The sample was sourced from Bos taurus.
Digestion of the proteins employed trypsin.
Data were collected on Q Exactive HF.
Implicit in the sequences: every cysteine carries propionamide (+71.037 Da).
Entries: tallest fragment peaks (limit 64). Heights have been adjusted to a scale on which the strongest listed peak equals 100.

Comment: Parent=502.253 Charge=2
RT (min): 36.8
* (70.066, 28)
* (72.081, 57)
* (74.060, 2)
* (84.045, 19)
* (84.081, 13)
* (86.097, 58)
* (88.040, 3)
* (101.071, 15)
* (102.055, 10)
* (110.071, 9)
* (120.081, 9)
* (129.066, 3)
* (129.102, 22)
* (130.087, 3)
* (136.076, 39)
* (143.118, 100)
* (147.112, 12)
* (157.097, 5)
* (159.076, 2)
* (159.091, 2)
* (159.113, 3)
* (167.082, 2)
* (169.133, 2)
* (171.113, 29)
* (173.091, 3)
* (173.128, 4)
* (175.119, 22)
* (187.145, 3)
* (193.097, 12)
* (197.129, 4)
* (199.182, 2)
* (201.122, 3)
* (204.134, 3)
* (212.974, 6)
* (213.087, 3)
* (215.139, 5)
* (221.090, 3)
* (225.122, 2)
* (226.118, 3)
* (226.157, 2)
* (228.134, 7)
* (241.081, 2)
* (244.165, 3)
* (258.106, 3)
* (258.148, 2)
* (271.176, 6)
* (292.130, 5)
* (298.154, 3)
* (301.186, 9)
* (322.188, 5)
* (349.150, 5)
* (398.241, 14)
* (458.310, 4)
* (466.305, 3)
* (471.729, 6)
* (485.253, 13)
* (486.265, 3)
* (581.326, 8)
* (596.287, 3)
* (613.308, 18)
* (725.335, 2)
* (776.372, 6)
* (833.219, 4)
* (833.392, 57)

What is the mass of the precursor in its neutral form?
With 1.00728 as the proton mass, (m/z − 1.00728) × 2 = 1002.491 Da.

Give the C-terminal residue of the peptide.
Arginine (R)

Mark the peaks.
175.119 y1 +R; 322.188 y2 +F; 485.253 y3 +Y; 613.308 y4 +Q; 776.372 y5 +Y; 833.392 y6 +G; 171.113 b2 +AV; 228.134 b3 +G; 596.287 y4-NH3; 143.118 a2; 129.102 internal VG-CO; 157.097 internal VG; 193.097 internal GY-CO; 221.090 internal GY; 292.130 internal YQ; 349.150 internal GYQ; 72.081 V immonium; 84.045 Q-NH3 immonium; 101.071 Q immonium; 120.081 F immonium; 136.076 Y immonium

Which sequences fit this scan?
AVGYQYFR - high

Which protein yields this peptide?
Complement component C6 (C6, Q29RU4), residues 678 to 685.